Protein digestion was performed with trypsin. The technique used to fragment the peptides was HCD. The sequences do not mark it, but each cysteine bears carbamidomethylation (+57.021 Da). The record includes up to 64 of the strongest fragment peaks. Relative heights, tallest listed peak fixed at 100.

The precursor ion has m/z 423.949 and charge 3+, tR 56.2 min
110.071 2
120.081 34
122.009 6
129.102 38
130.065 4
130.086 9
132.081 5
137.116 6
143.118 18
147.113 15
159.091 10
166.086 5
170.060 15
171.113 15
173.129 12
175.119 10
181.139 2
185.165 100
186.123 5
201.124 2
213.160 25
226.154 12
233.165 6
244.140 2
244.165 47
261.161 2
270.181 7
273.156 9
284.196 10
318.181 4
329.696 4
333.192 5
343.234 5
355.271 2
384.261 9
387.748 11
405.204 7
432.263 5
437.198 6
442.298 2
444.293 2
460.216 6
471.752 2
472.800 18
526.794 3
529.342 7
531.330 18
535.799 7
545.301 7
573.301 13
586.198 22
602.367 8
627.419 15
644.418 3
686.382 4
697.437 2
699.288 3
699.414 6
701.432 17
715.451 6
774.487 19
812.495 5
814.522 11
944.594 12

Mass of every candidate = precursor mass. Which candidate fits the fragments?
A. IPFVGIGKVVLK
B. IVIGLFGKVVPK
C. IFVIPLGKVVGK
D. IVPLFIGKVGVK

Answer: B (IVIGLFGKVVPK). Matched b and y fragment ions: 2 for A, 12 for B, 2 for C and 3 for D.

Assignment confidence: very high, 99%
Peaks accounted for: 185.165 = a2+, 244.165 = y2+, 129.102 = y1-H2O+, 120.081 = imm(F), 213.160 = b2+, 774.487 = y7+, 472.800 = y9++, 143.118 = int IG-CO, 627.419 = y6+, 147.113 = y1+, 171.113 = int IG, 226.154 = y2-H2O+, 944.594 = y9+, 387.748 = y7++, 284.196 = int IGL, 130.086 = y1-NH3+, 384.261 = int GKVV, 270.181 = int VIG, 529.342 = y10++, 233.165 = int LF-CO, 333.192 = int FGK, 432.263 = int FGKV, 343.234 = y3+, 186.123 = int GK, 318.181 = int GLF, 444.293 = y8++, 442.298 = y4+, 261.161 = int LF